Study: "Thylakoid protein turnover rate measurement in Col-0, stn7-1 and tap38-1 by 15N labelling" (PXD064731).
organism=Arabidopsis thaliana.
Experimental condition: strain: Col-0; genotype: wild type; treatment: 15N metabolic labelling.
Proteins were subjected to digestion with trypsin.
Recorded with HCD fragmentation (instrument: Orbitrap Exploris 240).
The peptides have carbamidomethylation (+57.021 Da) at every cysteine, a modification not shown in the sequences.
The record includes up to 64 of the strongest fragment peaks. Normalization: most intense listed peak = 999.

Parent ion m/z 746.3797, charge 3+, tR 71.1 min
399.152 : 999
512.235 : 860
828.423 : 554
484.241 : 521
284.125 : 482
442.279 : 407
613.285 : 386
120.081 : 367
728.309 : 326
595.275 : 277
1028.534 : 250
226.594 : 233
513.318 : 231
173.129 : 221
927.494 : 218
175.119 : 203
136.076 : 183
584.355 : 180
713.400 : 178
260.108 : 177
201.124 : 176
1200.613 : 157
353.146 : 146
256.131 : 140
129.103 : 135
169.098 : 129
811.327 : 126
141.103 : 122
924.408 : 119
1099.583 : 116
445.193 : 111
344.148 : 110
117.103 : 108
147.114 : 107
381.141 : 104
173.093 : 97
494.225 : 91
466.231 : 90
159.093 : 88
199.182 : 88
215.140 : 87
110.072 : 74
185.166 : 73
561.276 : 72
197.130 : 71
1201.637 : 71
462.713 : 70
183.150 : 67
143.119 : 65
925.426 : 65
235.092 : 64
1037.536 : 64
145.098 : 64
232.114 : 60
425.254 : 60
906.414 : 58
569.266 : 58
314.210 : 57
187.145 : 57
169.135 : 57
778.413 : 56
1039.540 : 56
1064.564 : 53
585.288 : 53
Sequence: VCTDSTFLITATVDEAAPGLR (confidence 0.99)
Elemental formula: C96H157N25O34S | Monoisotopic mass: 2236.1045 Da | Intensity explained: 33% | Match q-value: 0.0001 | Neutral mass: 2236.117 Da | Order not shown by the fragments: V1-C2, T3-F7, P18-L20
Assigned peaks: y1 (175.119), y4 (442.279), y5 (513.318), y6 (584.355), y7 (713.400), y8 (828.423), y9 (927.494), y10 (1028.534), y11 (1099.583), y12 (1200.613), b2 (260.108), b7 (811.327), b8 (924.408), y4-NH3 (425.254), b8-H2O (906.414), a2 (232.114), internal-VDE (344.148), internal-TVDE (445.193), F immonium (120.081)